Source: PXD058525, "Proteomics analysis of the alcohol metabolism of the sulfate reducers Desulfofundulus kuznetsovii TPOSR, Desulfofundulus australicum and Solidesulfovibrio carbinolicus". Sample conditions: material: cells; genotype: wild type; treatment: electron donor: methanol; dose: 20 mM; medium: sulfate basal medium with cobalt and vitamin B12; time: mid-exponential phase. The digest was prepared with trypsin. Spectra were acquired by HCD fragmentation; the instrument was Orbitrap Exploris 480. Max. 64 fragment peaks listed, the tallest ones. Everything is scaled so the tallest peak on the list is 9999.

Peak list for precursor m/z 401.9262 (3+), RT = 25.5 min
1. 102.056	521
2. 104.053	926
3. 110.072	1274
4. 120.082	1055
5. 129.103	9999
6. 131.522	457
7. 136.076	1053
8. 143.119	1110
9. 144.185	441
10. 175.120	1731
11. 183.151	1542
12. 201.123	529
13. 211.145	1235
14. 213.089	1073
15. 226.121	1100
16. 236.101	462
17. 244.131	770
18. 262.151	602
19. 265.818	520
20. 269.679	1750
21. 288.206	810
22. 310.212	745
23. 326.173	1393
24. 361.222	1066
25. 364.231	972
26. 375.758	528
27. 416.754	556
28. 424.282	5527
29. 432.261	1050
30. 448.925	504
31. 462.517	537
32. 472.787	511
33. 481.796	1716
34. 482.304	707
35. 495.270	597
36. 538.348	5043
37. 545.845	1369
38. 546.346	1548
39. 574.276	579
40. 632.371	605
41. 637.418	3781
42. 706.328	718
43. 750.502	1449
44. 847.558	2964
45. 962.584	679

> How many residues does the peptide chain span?
10 amino acid residues.

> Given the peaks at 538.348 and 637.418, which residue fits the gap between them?
The peaks are 99.070 apart, matching valine (V) with residue mass 99.068.

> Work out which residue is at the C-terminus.
Residue: arginine (R).

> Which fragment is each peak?
175.120: y1 +R
288.206: y2 +L
538.348: y4 +HL
269.679: y4++
637.418: y5 +V
750.502: y6 +L
375.758: y6++
847.558: y7 +P
424.282: y7++
962.584: y8 +D
481.796: y8++
545.845: y9++ +K
364.231: y9+++
472.787: y8-H2O++
183.151: internal PL-CO
211.145: internal PL
213.089: internal DP
244.131: internal KD
310.212: internal PLV
326.173: internal DPL
110.072: imm. H
546.346: y9++ 13C

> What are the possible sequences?
IKDPLVHLLR (confidence 0.99)